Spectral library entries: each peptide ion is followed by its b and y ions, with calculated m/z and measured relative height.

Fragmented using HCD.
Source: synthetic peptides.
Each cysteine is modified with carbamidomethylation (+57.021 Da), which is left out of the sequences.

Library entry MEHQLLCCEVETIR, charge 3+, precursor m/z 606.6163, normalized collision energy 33
175.119 40 y1
288.203 11 y2
309.184 4 y5++
376.692 6 b6++
389.251 40 y3
398.149 13 b3
453.721 3 y7++
456.707 3 b7++
518.293 100 y4
526.208 37 b4
533.736 9 y8++
617.362 91 y5
639.292 62 b5
746.404 55 y6
752.376 54 b6
906.435 47 y7
912.407 14 b7
1066.466 19 y8
1072.437 5 b8
1201.480 8 b9

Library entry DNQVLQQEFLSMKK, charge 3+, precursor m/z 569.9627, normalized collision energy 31
147.113 19 y1
230.077 37 b2
247.144 2 y4++
275.208 12 y2
303.686 2 y5++
358.136 34 b3
377.220 5 y6++
406.248 8 y3
441.741 2 y7++
457.204 15 b4
493.280 35 y4
505.771 7 y8++
569.800 47 y9++
606.364 25 y5
626.342 100 y10++
675.876 46 y11++
698.347 3 b6
739.905 20 y12++
753.433 30 y6
882.475 24 y7
1010.534 35 y8
1138.593 11 y9
1251.677 7 y10

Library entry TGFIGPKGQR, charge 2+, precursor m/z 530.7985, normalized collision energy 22
159.076 3 b2
175.119 8 y1
303.178 2 y2
306.145 65 b3
321.688 11 y6++
360.199 11 y3
378.230 50 y7++
419.229 17 b4
451.764 43 y8++
476.250 14 b5
480.275 17 y9++
585.347 38 y5
642.368 100 y6
701.398 3 b7
755.452 21 y7
886.478 6 b9
902.521 4 y8

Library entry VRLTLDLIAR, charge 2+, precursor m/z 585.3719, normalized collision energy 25
175.119 29 y1
246.156 2 y2
256.177 13 b2
359.240 1 y3
369.261 2 b3
406.255 4 b7++
472.324 100 y4
498.316 2 b9++
535.838 2 y9++
583.393 4 b5
587.351 5 y5
698.420 87 b6
700.435 6 y6
801.483 7 y7
811.504 6 b7
914.567 22 y8
924.588 10 b8
995.625 16 b9

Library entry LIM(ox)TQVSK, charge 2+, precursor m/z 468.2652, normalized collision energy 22
147.113 3 y1
227.175 38 b2
234.145 7 y2
333.213 3 y3
355.181 7 y6++
374.211 10 b3
411.723 22 y7++
461.272 3 y4
562.320 19 y5
603.317 2 b5
702.385 3 b6
709.355 100 y6
822.439 8 y7

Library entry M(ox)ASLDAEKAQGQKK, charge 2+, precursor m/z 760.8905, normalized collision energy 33
147.113 13 y1
219.080 100 b2
275.208 28 y2
306.112 35 b3
403.266 3 y3
419.196 5 b4
460.288 30 y4
494.283 10 y9++
534.223 19 b5
551.796 11 y10++
588.346 17 y5
605.260 4 b6
608.338 15 y11++
651.854 57 y12++
659.383 43 y6
687.373 19 y13++
734.303 6 b7
787.478 39 y7
862.398 2 b8
916.521 32 y8
933.435 7 b9
987.558 52 y9
1061.493 6 b10
1102.585 64 y10
1118.515 3 b11
1215.669 31 y11
1246.573 6 b12
1302.701 35 y12
1373.738 5 y13

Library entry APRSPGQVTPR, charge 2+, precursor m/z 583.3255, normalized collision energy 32
255.145 50 b5++
754.421 50 y7
841.453 100 y8
894.479 50 b9

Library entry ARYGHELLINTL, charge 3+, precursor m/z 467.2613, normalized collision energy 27
132.102 18 y1
233.150 11 y2
293.148 5 b5++
357.670 19 b6++
414.212 62 b7++
470.754 100 b8++
527.296 28 b9++
584.317 40 b10++
634.841 8 b11++
714.332 5 b6
827.416 9 b7
940.500 13 b8
1053.584 4 b9

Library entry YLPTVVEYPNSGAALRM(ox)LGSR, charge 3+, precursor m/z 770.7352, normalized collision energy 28
175.119 4 y1
277.155 16 b2
475.255 1 b4
567.806 1 y11++
574.324 2 b5
624.828 2 y12++
673.354 57 y13++
754.886 57 y14++
802.435 1 b7
819.407 75 y15++
868.941 100 y16++
918.475 53 y17++
939.975 1 b17++
965.498 3 b8
968.999 24 y18++
990.551 1 y9
1017.525 60 y19++